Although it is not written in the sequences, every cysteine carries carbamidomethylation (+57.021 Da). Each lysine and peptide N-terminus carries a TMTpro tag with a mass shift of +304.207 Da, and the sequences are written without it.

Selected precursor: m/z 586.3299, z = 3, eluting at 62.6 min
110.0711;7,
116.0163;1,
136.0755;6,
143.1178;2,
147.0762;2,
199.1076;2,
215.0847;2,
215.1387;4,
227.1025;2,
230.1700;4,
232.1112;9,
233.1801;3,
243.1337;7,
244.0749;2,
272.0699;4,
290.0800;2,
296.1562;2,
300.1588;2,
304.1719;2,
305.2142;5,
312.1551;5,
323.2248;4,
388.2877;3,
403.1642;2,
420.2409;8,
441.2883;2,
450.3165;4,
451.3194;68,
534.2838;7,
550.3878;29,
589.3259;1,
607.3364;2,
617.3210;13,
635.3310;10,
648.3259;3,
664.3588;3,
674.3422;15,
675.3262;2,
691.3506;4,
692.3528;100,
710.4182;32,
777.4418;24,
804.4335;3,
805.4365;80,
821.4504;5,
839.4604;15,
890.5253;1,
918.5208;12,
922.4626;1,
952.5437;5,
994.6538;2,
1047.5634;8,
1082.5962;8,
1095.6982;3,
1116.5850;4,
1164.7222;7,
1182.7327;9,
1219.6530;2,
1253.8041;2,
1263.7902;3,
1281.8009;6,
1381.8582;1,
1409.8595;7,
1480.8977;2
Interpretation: DNTGILECVK 0.99
Molecular formula: C63[13C]14H131N15[15N]4O24S; Calculated monoisotopic mass: 1755.9686 Da; Error: -0.4 ppm; Matched intensity: 78%; Bonds covered: 9 of 9
Fragment ions:
110.0711;7 none,
116.0163;1 none,
136.0755;6 none,
143.1178;2 none,
147.0762;2 none,
199.1076;2 none,
215.0847;2 none,
215.1387;4 LE-CO internal,
227.1025;2 none,
230.1700;4 none,
232.1112;9 none,
233.1801;3 none,
243.1337;7 LE internal,
244.0749;2 none,
272.0699;4 EC-H2O internal,
290.0800;2 EC internal,
296.1562;2 none,
300.1588;2 none,
304.1719;2 none,
305.2142;5 intact tag,
312.1551;5 none,
323.2248;4 none,
388.2877;3 none,
403.1642;2 LEC internal,
420.2409;8 b1,
441.2883;2 none,
450.3165;4 none,
451.3194;68 y1,
534.2838;7 b2,
550.3878;29 y2,
589.3259;1 none,
607.3364;2 a3,
617.3210;13 b3-H2O,
635.3310;10 b3,
648.3259;3 none,
664.3588;3 a4,
674.3422;15 b4-H2O,
675.3262;2 b4-NH3,
691.3506;4 none,
692.3528;100 b4,
710.4182;32 y3,
777.4418;24 a5,
804.4335;3 none,
805.4365;80 b5,
821.4504;5 y4-H2O,
839.4604;15 y4,
890.5253;1 a6,
918.5208;12 b6,
922.4626;1 none,
952.5437;5 y5,
994.6538;2 none,
1047.5634;8 b7,
1082.5962;8 none,
1095.6982;3 none,
1116.5850;4 none,
1164.7222;7 none,
1182.7327;9 none,
1219.6530;2 none,
1253.8041;2 none,
1263.7902;3 none,
1281.8009;6 none,
1381.8582;1 none,
1409.8595;7 none,
1480.8977;2 none

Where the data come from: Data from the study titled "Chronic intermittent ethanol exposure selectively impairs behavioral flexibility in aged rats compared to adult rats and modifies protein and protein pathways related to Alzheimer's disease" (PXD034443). The sample originates from Rattus norvegicus. The sample: material: hippocampus; time: aged (70 weeks old at start); tmt mix: ethanol gavage and water gavage rats; fraction: 23. The peptides come from proteins digested with trypsin. Run on Q Exactive HF.